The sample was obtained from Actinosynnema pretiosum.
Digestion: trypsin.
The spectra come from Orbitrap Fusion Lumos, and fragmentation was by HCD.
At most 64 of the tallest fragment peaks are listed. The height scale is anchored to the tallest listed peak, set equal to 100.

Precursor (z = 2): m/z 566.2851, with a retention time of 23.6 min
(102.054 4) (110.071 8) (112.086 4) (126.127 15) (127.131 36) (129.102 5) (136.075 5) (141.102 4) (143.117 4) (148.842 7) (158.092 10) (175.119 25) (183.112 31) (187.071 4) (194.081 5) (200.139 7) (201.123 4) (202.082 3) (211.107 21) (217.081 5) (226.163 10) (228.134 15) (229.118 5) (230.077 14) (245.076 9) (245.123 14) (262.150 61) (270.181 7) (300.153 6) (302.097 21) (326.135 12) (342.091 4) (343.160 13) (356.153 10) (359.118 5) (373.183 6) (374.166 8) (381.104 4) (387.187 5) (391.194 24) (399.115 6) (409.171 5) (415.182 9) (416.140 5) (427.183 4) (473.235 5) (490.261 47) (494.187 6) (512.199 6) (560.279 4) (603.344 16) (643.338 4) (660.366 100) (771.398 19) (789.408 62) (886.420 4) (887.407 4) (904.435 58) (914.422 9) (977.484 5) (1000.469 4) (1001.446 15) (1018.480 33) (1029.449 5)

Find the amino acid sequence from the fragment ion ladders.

The precursor, m/z 566.2851 with charge state 2+, has neutral mass 1130.556 Da.

Beginning at water plus a proton (19.018), read the y ions from the C-terminus:
y1 175.119: +156.101 = R
y2 262.150: +87.031 = S
y3 391.194: +129.044 = E
y4 490.261: +99.067 = V
y5 603.344: +113.083 = L/I
y6 660.366: +57.022 = G
y7 789.408: +129.042 = E
y8 904.435: +115.027 = D
y9 1018.480: +114.045 = N
Remainder from the last y ion to MH+: 113.08 = L/I

b ions: N-terminus first, starting mass one proton (1.007):
b2 228.134: +227.127 = possibly A + R, or L/I + N, or Q + V
b3 343.160: +115.026 = D

The matching peptide is LNDEGLVESR; 1130.557 Da is its calculated mass. Caveat: nothing in these steps tells L from I.

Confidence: 99%
Annotation: immonium E = 102.054; immonium R-NH3 = 112.086; y1-NH3 = 158.092; y1 = 175.119; int EG = 187.071; a2 = 200.139; int VE-CO = 201.123; int ND-CO = 202.082; b2-NH3 = 211.107; int ES = 217.081; b2 = 228.134; int VE = 229.118; int ND = 230.077; int DE = 245.076; y2-NH3 = 245.123; y2 = 262.150; int GLV = 270.181; int EGL = 300.153; int DEG = 302.097; b3-NH3 = 326.135; b3 = 343.160; int NDE = 359.118; y3-H2O = 373.183; y3-NH3 = 374.166; y3 = 391.194; int DEGL = 415.182; int NDEG = 416.140; y4-NH3 = 473.235; y4 = 490.261; b5-NH3 = 512.199; y5 = 603.344; y6-NH3 = 643.338; y6 = 660.366; y7-H2O = 771.398; y7 = 789.408; y8-H2O = 886.420; y8-NH3 = 887.407; y8 = 904.435; y9-H2O = 1000.469; y9-NH3 = 1001.446; y9 = 1018.480